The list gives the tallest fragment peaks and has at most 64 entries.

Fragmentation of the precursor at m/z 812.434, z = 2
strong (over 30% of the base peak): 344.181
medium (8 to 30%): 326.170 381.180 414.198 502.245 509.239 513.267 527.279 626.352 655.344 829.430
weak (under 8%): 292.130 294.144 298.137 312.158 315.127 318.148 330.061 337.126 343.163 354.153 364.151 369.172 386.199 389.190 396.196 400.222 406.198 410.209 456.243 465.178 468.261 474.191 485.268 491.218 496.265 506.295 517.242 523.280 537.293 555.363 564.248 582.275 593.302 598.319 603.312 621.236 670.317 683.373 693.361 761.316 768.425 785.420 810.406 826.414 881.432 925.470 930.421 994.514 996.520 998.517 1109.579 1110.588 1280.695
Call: VAGDAVLGPKDVSAPEV (confidence 0.90)
Modifications: none; Chemical formula: C71H118N18O25; Calculated monoisotopic mass: 1622.8516 Da; Intensity explained: 44%; Measured neutral mass: 1622.853 Da
Fragment assignments: 344.181 [y3], 502.245 [y5], 998.517 [y10], 343.163 [b4], 414.198 [b5], 513.267 [b6], 626.352 [b7], 683.373 [b8], 1280.695 [b14], 326.170 [y3-18], 527.279 [int(PKDVS)], 598.319 [int(PKDVSA)]

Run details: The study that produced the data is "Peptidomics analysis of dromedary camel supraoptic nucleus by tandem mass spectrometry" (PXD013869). Sample: Camelus dromedarius. Sample details: run type: fraction series; material: supraoptic nucleus; setting: winter; extract: aqueous 2,5-dihydroxybenzoic acid extract, C18 HPLC fraction. Protease treatment was omitted before the peptides were measured. Mass spectrometer used: impact HD.